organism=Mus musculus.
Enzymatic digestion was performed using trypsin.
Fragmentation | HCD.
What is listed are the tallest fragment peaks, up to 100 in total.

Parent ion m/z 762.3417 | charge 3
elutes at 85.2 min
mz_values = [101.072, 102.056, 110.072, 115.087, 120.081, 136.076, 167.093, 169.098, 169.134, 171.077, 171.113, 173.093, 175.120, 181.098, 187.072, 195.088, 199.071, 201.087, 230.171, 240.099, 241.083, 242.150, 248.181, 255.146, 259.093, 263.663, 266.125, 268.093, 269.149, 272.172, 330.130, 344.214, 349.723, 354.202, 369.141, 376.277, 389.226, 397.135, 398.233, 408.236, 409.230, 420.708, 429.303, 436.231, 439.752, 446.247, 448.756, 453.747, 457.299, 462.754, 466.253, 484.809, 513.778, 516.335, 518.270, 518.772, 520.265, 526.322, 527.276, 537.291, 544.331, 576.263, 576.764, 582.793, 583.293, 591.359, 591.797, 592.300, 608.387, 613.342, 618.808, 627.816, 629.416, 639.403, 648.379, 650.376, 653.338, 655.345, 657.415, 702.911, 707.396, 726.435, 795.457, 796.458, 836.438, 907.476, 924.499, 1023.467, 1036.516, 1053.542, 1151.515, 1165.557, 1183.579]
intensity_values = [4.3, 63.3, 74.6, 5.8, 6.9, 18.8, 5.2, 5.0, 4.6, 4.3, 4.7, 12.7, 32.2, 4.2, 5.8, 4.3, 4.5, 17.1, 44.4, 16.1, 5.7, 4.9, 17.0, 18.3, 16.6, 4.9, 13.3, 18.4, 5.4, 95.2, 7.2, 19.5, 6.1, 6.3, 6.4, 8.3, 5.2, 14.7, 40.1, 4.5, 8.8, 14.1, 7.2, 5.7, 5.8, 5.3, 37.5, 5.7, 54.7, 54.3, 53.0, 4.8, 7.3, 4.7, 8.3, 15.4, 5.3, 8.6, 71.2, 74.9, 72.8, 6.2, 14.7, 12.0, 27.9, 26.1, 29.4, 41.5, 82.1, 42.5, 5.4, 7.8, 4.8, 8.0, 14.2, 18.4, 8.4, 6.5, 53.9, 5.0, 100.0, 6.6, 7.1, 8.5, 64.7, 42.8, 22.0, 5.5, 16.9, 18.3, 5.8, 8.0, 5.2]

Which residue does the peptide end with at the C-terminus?
Arginine, i.e. R.

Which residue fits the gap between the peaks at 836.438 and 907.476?
Observed difference: 71.038. Matching residue: alanine (A). Residue mass: 71.037.

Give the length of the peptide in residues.
18 residues in total.

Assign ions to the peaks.
175.120 = y1; 272.172 = y2; 409.230 = y3; 466.253 = y4; 537.291 = y5; 269.149 = y5++; 650.376 = y6; 707.396 = y7; 354.202 = y7++; 836.438 = y8; 907.476 = y9; 1036.516 = y10; 1165.557 = y11; 344.214 = b1; 457.299 = b2; 544.331 = b3; 657.415 = b4; 255.146 = y2-NH3; 520.265 = y5-NH3; 526.322 = b3-H2O; 639.403 = b4-H2O; 726.435 = b5-H3PO4; 1151.515 = b8-H3PO4; 429.303 = a2; 516.335 = a3; 629.416 = a4; 167.093 = int GH-CO; 171.113 = int GL; 173.093 = int EA-CO; 187.072 = int EG; 195.088 = int GH; 201.087 = int EA; 241.083 = int EE-H2O; 242.150 = int GLA; 259.093 = int EE; 266.125 = int AGH; 330.130 = int EEA; 102.056 = imm E; 110.072 = imm H; 230.171 = cleaved tag

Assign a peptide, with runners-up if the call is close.
[+229.1629]-NISLS[+79.9663]S[+79.9663]EEEAEGLAGHPR - almost certain, 99%

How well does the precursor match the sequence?
Against the calculated m/z of 762.3398, the error is +2.4 ppm.

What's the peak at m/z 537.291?
m/z: 537.291 | Ion: y5 | Description: the last 5 residues (AGHPR), charge 1+

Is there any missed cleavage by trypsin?
Missed sites: 0.

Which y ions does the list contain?
y1, y2, y3, y4, y5, y6, y7, y8, y9, y10 and y11.